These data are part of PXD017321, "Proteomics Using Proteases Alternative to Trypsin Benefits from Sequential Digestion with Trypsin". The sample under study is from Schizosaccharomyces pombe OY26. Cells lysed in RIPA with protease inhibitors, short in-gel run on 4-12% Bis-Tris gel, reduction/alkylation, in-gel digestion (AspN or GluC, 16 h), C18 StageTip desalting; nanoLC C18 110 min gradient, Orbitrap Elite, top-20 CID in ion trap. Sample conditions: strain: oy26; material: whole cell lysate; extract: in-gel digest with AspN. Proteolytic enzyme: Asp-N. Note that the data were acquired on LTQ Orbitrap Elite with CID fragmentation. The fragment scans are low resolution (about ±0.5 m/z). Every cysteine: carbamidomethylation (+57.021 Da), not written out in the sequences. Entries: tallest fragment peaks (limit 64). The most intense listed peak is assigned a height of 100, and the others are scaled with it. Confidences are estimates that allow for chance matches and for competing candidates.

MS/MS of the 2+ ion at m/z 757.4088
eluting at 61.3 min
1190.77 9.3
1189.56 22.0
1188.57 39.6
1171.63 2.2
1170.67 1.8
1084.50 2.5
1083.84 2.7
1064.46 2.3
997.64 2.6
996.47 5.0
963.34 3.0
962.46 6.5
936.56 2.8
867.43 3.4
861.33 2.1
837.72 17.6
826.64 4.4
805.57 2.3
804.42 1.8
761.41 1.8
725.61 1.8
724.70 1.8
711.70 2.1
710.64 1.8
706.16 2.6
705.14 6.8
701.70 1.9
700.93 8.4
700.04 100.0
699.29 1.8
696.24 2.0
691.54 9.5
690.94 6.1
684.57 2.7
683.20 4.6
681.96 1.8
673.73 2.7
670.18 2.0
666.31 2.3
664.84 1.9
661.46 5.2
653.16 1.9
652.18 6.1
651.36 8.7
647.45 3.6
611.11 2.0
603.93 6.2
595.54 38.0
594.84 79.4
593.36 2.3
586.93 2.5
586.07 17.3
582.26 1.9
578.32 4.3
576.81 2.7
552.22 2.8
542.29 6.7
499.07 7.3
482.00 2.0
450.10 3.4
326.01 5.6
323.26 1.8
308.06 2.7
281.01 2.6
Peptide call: DPIPEGTIIKKESS
P(correct): 99%
Other possibilities: none close
Precursor error: -0.3 ppm; Cleavages seen: 7 of 13; Source protein: Uncharacterized protein C458.02c (SPAC458.02c, Q9P3W6); Organism: Schizosaccharomyces pombe; Order not fixed by the main ion series: P4-E5, G6-I8, K11-S14
Fragment matches:
b3-H2O+	308.06
b3+	326.01
y4+	450.10
b5+	552.22
y5+	578.32
y11-H2O++	586.07
y11++	594.84
y12++	651.36
y6+	691.54
y13++	700.04
b9+	936.56
y9+	962.46
y9+ 13C	963.34
b10+	1064.46
y11-NH3+	1171.63
y11+	1188.57
y11+ 13C	1189.56